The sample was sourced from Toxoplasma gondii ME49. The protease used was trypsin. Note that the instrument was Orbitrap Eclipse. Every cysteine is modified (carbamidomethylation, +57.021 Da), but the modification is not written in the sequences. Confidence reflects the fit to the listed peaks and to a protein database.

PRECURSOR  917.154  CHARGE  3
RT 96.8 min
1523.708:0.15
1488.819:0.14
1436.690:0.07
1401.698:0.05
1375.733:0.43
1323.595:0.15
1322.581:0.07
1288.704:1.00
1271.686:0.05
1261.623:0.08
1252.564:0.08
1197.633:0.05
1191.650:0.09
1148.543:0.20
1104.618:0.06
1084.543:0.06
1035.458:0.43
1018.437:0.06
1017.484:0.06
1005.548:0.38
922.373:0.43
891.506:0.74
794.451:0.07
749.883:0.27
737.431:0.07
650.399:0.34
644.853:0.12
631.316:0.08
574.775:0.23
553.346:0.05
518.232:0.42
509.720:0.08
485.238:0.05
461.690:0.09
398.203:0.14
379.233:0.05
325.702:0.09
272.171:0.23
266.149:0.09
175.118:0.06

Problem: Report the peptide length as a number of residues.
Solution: Length: 28 residues.

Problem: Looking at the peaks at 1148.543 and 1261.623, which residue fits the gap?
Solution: The step is 113.080; leucine or isoleucine (L/I) has residue mass 113.084 and matches it.

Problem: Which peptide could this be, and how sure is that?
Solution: M(ox)PFASSGGGNLLLLSPSVNPGSPPAIPR
P(correct): 99%
Other possibilities: nothing close

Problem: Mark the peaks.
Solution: y(1) at 175.118, internal PPA at 266.149, y(2) at 272.171, y(6)^2+ at 325.702, internal PPAI at 379.233, internal PSVN at 398.203, y(5) at 553.346, y(13)^2+ at 644.853, y(6) at 650.399, y(7) at 737.431, y(8) at 794.451, y(9) at 891.506, b(10) at 922.373, y(10) at 1005.548, b(11)-NH3 at 1018.437, b(11) at 1035.458, b(12)-CH4SO at 1084.543, y(11) at 1104.618, b(12) at 1148.543, y(12) at 1191.650, b(13)-CH4SO at 1197.633, b(13) at 1261.623, y(13)-NH3 at 1271.686, y(13) at 1288.704, y(14) at 1375.733, y(15) at 1488.819

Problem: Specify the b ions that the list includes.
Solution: b10, b11, b12 and b13.

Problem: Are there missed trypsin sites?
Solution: Missed sites: 0.

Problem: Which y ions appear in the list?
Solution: y1, y2, y5, y6, y7, y8, y9, y10, y11, y12, y13, y14 and y15.